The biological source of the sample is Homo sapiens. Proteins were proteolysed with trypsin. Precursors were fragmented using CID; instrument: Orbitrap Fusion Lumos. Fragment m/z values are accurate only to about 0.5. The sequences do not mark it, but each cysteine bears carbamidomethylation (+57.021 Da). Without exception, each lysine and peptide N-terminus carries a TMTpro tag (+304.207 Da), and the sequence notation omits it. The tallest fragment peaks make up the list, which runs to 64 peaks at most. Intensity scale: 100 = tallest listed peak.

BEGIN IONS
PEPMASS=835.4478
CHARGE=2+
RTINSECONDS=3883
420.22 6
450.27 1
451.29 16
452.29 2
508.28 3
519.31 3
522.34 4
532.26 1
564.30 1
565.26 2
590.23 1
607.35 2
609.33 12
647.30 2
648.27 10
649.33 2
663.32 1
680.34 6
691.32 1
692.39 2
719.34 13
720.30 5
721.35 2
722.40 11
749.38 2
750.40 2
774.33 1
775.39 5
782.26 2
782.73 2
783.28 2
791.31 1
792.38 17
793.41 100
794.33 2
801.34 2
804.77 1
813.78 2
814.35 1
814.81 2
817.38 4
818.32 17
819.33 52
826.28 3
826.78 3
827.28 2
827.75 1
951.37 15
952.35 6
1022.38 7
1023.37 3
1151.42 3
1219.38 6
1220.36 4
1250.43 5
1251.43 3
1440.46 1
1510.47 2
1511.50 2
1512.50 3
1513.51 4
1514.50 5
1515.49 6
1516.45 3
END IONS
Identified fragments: y1 +K (451.29), y3 +ND (680.34), y6 +PSS (951.37), y7 +A (1022.38), y8 +E (1151.42), y9 +V (1250.43), b1 +D (420.22), b2 +V (519.31), b3 +E (648.27), b4 +A (719.34), b9 (1219.38), y4-NH3 (750.40), prec-H2O 2+ (826.28), y1 isotope (452.29), b3 isotope (649.33), b4 isotope (720.30), y6 isotope (952.35), y7 isotope (1023.37), b9 isotope (1220.36), y9 isotope (1251.43)
Leading candidate: DVEAPSSNDK - very strong, 99%
Modified residues: only the fixed ones; Elemental formula: C58[13C]14H118N14[15N]4O26; Monoisotopic mass: 1668.8816 Da; Precursor error: -0.3 ppm; Intensity explained: 28%; Bond coverage: 6 of 9; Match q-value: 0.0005; Protein match: NPC intracellular cholesterol transporter 1 (NPC1, O15118); Organism: Homo sapiens; Observed mass: 1668.881 Da